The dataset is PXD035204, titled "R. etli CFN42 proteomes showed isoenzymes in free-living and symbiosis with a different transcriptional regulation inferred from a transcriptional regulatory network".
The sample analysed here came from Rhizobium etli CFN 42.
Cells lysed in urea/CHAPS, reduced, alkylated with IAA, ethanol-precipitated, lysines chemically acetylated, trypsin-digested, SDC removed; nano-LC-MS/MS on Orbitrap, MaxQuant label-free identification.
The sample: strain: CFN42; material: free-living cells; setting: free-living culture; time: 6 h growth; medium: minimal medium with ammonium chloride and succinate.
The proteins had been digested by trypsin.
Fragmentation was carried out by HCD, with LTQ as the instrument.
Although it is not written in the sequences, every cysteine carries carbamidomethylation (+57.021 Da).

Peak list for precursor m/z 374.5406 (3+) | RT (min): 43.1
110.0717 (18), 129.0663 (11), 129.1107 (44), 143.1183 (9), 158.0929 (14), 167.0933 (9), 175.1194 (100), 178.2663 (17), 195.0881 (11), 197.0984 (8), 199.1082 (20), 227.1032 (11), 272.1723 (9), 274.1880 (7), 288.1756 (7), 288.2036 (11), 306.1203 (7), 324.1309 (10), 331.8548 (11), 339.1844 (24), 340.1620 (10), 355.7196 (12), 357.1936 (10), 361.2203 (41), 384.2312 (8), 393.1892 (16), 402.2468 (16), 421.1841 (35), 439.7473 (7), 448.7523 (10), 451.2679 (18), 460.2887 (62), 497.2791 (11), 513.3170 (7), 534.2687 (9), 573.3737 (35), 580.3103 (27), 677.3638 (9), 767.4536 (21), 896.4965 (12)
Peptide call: GAPEGHIVSVR
Reliability: 99%
Modified residues: none
Elemental formula: C48H80N16O15
Monoisotopic mass: 1120.5989 Da
Error: +0.9 ppm
Share of listed intensity explained: 67%
Backbone bonds with an ion: 9 of 10
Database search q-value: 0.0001
From protein: Formate--tetrahydrofolate ligase (fhs, Q2K5P2)
Position in protein: 504-514
Protein's organism: Rhizobium etli
Order not fixed by the main ion series: G1-A2
Interpreted peaks: 175.1194 y1 +R, 274.1880 y2 +V, 361.2203 y3 +S, 460.2887 y4 +V, 573.3737 y5 +I, 355.7196 y6++ +H, 767.4536 y7 +G, 384.2312 y7++, 896.4965 y8 +E, 448.7523 y8++, 497.2791 y9++ +P, 331.8548 y9+++, 129.0663 b2 +GA, 158.0929 y1-NH3, 439.7473 y8-H2O++, 167.0933 int GH-CO, 195.0881 int GH, 199.1082 int PE-CO, 227.1032 int PE, 306.1203 int EGH-H2O, 324.1309 int EGH, 421.1841 int PEGH, 534.2687 int PEGHI, 110.0717 immonium H